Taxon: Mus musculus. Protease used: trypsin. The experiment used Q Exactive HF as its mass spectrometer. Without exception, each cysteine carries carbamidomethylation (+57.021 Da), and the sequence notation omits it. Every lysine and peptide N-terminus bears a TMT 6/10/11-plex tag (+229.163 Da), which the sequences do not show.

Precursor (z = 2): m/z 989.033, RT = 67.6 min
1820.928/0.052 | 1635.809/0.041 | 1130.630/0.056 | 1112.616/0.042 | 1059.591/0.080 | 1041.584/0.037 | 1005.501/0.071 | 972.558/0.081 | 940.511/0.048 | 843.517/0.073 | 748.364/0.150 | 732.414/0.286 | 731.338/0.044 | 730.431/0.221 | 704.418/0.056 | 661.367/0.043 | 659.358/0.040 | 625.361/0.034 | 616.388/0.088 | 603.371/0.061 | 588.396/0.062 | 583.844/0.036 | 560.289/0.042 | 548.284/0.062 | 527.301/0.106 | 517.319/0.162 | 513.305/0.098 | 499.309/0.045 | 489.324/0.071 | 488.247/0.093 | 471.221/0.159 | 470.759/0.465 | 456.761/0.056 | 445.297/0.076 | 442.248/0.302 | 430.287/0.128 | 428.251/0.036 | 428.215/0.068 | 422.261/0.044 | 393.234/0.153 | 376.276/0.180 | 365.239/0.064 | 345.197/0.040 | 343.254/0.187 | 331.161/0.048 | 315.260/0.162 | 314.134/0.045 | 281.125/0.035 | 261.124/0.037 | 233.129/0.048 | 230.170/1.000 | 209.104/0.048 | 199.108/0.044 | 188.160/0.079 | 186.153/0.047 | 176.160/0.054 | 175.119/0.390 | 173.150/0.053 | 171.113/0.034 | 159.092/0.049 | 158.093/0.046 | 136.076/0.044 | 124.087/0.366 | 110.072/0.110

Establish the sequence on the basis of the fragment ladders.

A precursor at m/z 989.033 with charge 2+ means a neutral mass of 1976.051 Da.

From a start of water plus a proton (19.018), the y ions read from the C-terminal end:
y1 175.119: +156.101 = R
y(n) 488.247: +313.128 = a stretch of undetermined residues
y(n) 748.364: +260.117 = a gap (could be L/I + M(+15.99), or P + Y, in either order)
y(n) 1005.501: +257.137 = a gap (could be R + T, in either order)
MH+ - last y ion: 971.56 = a stretch of undetermined residues

b ions read from the N-terminal end; the starting point is a proton (1.007):
b1 343.254: +342.247 = L/I with the terminal +229.16
b2 430.287: +87.033 = S
b3 517.319: +87.032 = S
b4 616.388: +99.069 = V
b5 730.431: +114.043 = N
b6 843.517: +113.086 = L/I
b7 972.558: +129.041 = E
b8 1059.591: +87.033 = S
b9 1130.630: +71.039 = A

b 1130.630 plus y 748.364 differs from the neutral mass plus two protons by 99.07 = V

Together the steps give LSSVNLESAV{260.117}{313.128}R, with each open stretch written as its mass. Any L could be I.

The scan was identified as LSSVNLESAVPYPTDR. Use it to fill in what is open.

Gap 260.117 -> PY (260.116)
Gap 313.128 -> PTD (313.127)
Whole peptide: calculated 1976.042 Da, measured 1976.051.

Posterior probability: 99%
Annotation:
136.076,Imm-Y
158.093,y1-NH3
175.119,y1
230.170,intact tag
314.134,internal-PTD
315.260,a1
343.254,b1
430.287,b2
471.221,y4-NH3
488.247,y4
489.324,a3
499.309,b3-H2O
517.319,b3
588.396,a4
616.388,b4
730.431,b5
731.338,y6-NH3
748.364,y6
843.517,b6
972.558,b7
1005.501,y9
1041.584,b8-H2O
1059.591,b8
1112.616,b9-H2O
1130.630,b9